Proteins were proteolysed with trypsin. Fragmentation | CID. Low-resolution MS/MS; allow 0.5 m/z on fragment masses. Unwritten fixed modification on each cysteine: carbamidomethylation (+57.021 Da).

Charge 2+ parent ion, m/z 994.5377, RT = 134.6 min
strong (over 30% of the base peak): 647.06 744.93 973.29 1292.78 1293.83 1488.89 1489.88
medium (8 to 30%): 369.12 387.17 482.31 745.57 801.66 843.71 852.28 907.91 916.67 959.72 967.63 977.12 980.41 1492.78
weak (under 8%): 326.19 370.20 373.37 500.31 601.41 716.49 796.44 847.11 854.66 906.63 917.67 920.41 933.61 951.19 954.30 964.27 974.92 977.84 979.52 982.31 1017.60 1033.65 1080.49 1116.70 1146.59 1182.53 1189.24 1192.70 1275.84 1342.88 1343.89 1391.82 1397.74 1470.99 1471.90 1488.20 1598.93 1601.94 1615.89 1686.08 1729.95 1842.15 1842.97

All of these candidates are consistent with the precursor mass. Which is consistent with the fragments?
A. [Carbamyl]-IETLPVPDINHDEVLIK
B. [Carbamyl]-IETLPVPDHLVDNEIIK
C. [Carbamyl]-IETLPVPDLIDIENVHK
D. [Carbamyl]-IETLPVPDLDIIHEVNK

The answer is A, [Carbamyl]-IETLPVPDINHDEVLIK. In terms of matched b and y ions, the counts are 18 for A, 15 for B, 15 for C and 14 for D.

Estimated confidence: very likely
Peak identities: 369.12: b3-18 | 373.37: y3 | 387.17: b3 | 482.31: b4-18 | 500.31: b4 | 601.41: y5 | 647.06: y11^2 | 716.49: y6 | 744.93: y13^2 | 801.66: y14^2 | 852.28: y15^2 | 916.67: y16^2 | 967.63: y8 | 1292.78: y11 | 1293.83: y11 M+1 | 1391.82: y12 | 1470.99: y13-18 | 1471.90: y13-17 | 1488.89: y13 | 1489.88: y13 M+1 | 1598.93: b14-17 | 1601.94: y14 | 1615.89: b14 | 1842.15: b16 | 1842.97: b16 M+1